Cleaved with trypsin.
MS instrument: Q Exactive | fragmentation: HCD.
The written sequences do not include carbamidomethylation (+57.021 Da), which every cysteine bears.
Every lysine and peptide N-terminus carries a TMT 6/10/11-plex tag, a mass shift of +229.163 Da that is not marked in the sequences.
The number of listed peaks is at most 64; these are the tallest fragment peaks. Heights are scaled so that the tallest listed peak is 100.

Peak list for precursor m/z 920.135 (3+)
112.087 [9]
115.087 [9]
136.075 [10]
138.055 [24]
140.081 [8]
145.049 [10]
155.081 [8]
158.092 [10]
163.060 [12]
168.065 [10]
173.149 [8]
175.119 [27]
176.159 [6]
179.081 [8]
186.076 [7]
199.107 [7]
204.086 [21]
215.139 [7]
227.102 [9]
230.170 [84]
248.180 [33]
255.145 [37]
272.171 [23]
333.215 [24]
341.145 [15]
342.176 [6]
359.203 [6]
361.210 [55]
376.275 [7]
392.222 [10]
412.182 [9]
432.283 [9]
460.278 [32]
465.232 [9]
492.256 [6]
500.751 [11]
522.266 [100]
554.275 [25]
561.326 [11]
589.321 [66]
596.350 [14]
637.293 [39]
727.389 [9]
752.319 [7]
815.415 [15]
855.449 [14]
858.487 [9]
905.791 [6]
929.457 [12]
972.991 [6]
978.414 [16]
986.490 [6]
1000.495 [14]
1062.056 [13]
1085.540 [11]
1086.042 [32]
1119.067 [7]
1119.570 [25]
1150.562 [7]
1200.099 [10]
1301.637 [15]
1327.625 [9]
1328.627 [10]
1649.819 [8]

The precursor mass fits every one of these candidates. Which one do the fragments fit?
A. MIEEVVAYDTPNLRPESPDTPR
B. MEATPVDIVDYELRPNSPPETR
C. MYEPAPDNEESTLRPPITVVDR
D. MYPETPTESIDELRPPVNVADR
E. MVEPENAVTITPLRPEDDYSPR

MVEPENAVTITPLRPEDDYSPR, listed as E. The number of matched b and y ions is 3 for A, 3 for B, 4 for C, 3 for D and 15 for E.

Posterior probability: 99%
Assigned peaks:
112.09,imm. R-NH3
136.08,imm. Y
158.09,y(1)-NH3
175.12,y(1)
199.11,int. TP
215.14,int. TI
227.10,int. EP
230.17,tag ion
255.15,y(2)-NH3
272.17,y(2)
333.22,a(1)
341.15,int. PEN
342.18,y(3)-NH3
359.20,y(3)
361.21,b(1)
412.18,int. PENA
432.28,a(2)
460.28,b(2)
522.27,y(4)
561.33,a(3)
589.32,b(3)
637.29,y(5)
752.32,y(6)
815.42,b(5)
929.46,b(6)
978.41,y(8)
1000.50,b(7)
1085.54,y(19) 2+
1119.07,b(18) 2+
1327.63,y(11)-NH3
1328.63,y(11)-NH3 13C